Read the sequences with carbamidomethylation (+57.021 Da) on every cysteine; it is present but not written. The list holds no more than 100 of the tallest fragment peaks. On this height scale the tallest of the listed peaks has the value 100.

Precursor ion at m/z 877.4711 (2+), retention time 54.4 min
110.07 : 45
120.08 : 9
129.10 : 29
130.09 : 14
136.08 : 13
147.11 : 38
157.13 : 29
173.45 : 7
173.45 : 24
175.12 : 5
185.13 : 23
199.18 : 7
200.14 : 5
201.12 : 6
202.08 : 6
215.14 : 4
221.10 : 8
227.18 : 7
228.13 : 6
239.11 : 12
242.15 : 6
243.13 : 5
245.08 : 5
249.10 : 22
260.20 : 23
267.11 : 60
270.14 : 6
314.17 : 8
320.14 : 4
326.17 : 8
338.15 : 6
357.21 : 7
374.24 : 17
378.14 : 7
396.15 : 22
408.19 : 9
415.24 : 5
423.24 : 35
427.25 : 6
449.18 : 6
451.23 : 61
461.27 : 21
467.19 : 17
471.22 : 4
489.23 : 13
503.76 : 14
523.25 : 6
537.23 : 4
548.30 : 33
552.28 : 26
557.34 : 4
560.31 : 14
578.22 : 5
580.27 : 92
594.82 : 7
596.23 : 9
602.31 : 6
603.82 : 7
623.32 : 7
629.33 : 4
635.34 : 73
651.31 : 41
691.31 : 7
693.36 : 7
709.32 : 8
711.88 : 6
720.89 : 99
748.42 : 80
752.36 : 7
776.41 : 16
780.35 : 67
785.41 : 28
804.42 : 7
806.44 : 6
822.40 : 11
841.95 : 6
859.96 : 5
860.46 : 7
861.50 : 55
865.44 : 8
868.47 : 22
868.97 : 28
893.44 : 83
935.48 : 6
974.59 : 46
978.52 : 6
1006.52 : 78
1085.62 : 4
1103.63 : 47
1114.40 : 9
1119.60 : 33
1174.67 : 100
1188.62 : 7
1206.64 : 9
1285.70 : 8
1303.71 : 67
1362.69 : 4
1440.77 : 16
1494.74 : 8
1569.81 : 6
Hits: {"AIEHEAELILSSSNIK": 0.99}
Formula: C76H128N20O27; Calculated mass: 1752.9258 Da; Mass error: +1.1 ppm; Intensity explained: 89%; Bond coverage: 15 of 15; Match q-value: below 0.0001; Protein's organism: Sulfurospirillum multivorans; Order taken from the database: none
Peak assignments: immonium H (110.07) | y1-H2O+ (129.10) | y1-NH3+ (130.09) | y1+ (147.11) | a2+ (157.13) | b2+ (185.13) | int LI-CO (199.18) | int NI-CO (200.14) | int LS (201.12) | int SN (202.08) | int IE-CO (215.14) | int LI (227.18) | int NI (228.13) | int EH-CO (239.11) | int IE (243.13) | int EH-H2O (249.10) | y2+ (260.20) | int EH (267.11) | b3+ (314.17) | int HEA-H2O (320.14) | int HEA (338.15) | y3-NH3+ (357.21) | y3+ (374.24) | int EHE-H2O (378.14) | int EHE (396.15) | a4+ (423.24) | int AELI (427.25) | b4+ (451.23) | y4+ (461.27) | int EHEA (467.19) | b9++ (503.76) | y5+ (548.30) | a5+ (552.28) | b10++ (560.31) | b5+ (580.27) | b11-H2O++ (594.82) | b11++ (603.82) | a6+ (623.32) | y6+ (635.34) | b6+ (651.31) | y13-H2O++ (711.88) | y13++ (720.89) | y7+ (748.42) | a7+ (752.36) | y14-H2O++ (776.41) | b7+ (780.35) | y14++ (785.41) | b15++ (804.42) | y15++ (841.95) | y8+ (861.50) | a8+ (865.44) | p-H2O++ (868.47) | p-H2O++ M+1 (868.97) | b8+ (893.44) | y9+ (974.59) | a9+ (978.52) | b9+ (1006.52) | y10-H2O+ (1085.62) | y10+ (1103.63) | b10+ (1119.60) | y11+ (1174.67) | b11-H2O+ (1188.62) | b11+ (1206.64) | y12-H2O+ (1285.70) | y12+ (1303.71) | b13-H2O+ (1362.69) | y13+ (1440.77) | b14+ (1494.74) | y14+ (1569.81)

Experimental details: Species in the dataset: Sulfurospirillum multivorans and Sulfurospirillum cavolei NBRC 109482. Conditions of this sample: material: cells; extract: crude extract, short SDS gel cleanup. Peptides were generated by digestion with trypsin. How were the spectra acquired? On Orbitrap Fusion, using HCD.